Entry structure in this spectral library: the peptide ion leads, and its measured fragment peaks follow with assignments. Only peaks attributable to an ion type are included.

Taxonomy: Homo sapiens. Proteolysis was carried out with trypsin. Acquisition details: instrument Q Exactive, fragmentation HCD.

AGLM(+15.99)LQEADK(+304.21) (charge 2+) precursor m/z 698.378
  101.07 [16] (a2)
  102.06 [8] (imm. E)
  214.15 [8] (a3)
  224.14 [5] (b3-H2O)
  233.13 [27] (int LM(+15.99)-CO)
  242.15 [100] (b3)
  258.11 [7] (int QE)
  261.13 [27] (int LM(+15.99))
  305.21 [38] (cleaved tag)
  318.15 [20] (int GLM(+15.99))
  325.19 [18] (b4-CH4SO)
  389.19 [48] (b4)
  438.27 [12] (b5-CH4SO)
  451.32 [93] (y1)
  474.27 [14] (a5)
  502.27 [7] (b5)
  566.35 [40] (y2)
  637.38 [57] (y3)
  748.42 [9] (y4-H2O)
  766.43 [42] (y4)
  876.47 [5] (y5-H2O)
  877.46 [22] (y5-NH3)
  894.49 [17] (y5)
  1007.57 [12] (y6)
Confidence: confident

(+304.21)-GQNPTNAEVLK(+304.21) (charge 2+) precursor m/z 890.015
  101.07 [17] (imm. Q)
  102.06 [13] (imm. E)
  305.21 [53] (cleaved tag)
  313.15 [9] (int NPT)
  362.24 [23] (b1)
  451.32 [100] (y1)
  462.30 [15] (a2)
  490.30 [33] (b2)
  513.23 [11] (int PTNAE)
  564.40 [44] (y2)
  576.34 [24] (a3)
  604.34 [67] (b3)
  663.47 [22] (y3)
  792.52 [10] (y4)
  802.43 [10] (b5)
  863.55 [14] (y5)
  916.48 [21] (b6)
  987.51 [11] (b7)
  1116.56 [22] (b8)
  1175.70 [22] (y8)
  1215.62 [19] (b9)
Confidence: confident

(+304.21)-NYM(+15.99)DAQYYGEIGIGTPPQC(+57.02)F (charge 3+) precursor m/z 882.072
  101.07 [14] (imm. Q)
  120.08 [11] (imm. F)
  136.08 [84] (imm. Y)
  143.12 [5] (int IG-CO)
  159.08 [8] (int GT)
  166.09 [8] (y1)
  171.11 [6] (int IG)
  187.07 [12] (int DA)
  195.11 [5] (int PP)
  198.12 [4] (int PQ-CO)
  200.10 [5] (int AQ)
  221.09 [9] (int YG)
  226.12 [25] (int PQ)
  263.07 [6] (int M(+15.99)D)
  299.14 [12] (int YY-CO)
  308.11 [6] (y2-H2O)
  323.17 [20] (int PPQ)
  326.12 [21] (y2)
  327.13 [5] (int YY)
  350.13 [9] (int YGE)
  384.16 [6] (int YYG)
  386.15 [9] (int PQC(+57.02))
  419.26 [22] (b1)
  436.16 [8] (y3-H2O)
  483.20 [8] (int PPQC(+57.02))
  534.20 [5] (y4-NH3)
  551.23 [23] (y4)
  554.33 [9] (a2)
  582.32 [32] (b2)
  648.28 [100] (y5)
  665.36 [4] (b3-CH4SO)
  729.36 [13] (b3)
  780.38 [14] (b4-CH4SO)
  844.38 [27] (b4)
  851.42 [8] (b5-CH4SO)
  915.42 [21] (b5)
  979.48 [14] (b6-CH4SO)
  1015.48 [4] (a6)
  1043.48 [36] (b6)
  1142.54 [4] (b7-CH4SO)
  1206.54 [11] (b7)
Confidence: confident

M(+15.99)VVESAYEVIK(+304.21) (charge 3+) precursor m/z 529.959
  102.06 [19] (imm. E)
  136.08 [65] (imm. Y)
  183.11 [5] (b2-CH4SO)
  201.12 [6] (int VE-CO)
  219.12 [23] (a2)
  229.12 [6] (int VE)
  247.11 [20] (b2)
  265.12 [2] (int YE-CO)
  282.18 [5] (b3-CH4SO)
  293.11 [8] (int YE)
  298.14 [3] (int VES-H2O)
  305.21 [6] (cleaved tag)
  316.15 [2] (int VES)
  318.18 [3] (a3)
  346.18 [26] (b3)
  411.22 [3] (b4-CH4SO)
  451.32 [100] (y1)
  475.22 [9] (b4)
  544.24 [4] (b5-H2O)
  562.25 [2] (b5)
  564.40 [47] (y2)
  569.29 [2] (b6-CH4SO)
  605.29 [2] (a6)
  615.28 [7] (b6-H2O)
  633.29 [6] (b6)
  663.47 [8] (y3)
  732.36 [2] (b7-CH4SO)
  796.35 [2] (b7)
Confidence: confident

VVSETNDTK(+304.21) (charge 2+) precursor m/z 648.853
  102.06 [10] (imm. E)
  169.10 [5] (int VS-H2O)
  171.15 [75] (a2)
  187.11 [9] (int VS)
  189.09 [28] (int SE-CO)
  198.09 [5] (int TN-H2O)
  199.07 [12] (int SE-H2O)
  199.14 [39] (b2)
  216.10 [11] (int TN)
  217.08 [47] (int SE)
  268.17 [13] (b3-H2O)
  286.18 [11] (b3)
  300.12 [14] (int SET-H2O)
  305.21 [14] (cleaved tag)
  318.13 [12] (int SET)
  451.32 [78] (y1)
  552.37 [100] (y2)
  667.40 [54] (y3)
  764.41 [6] (y4-NH3)
  781.44 [20] (y4)
  882.49 [10] (y5)
  1098.56 [5] (y7)
Confidence: confident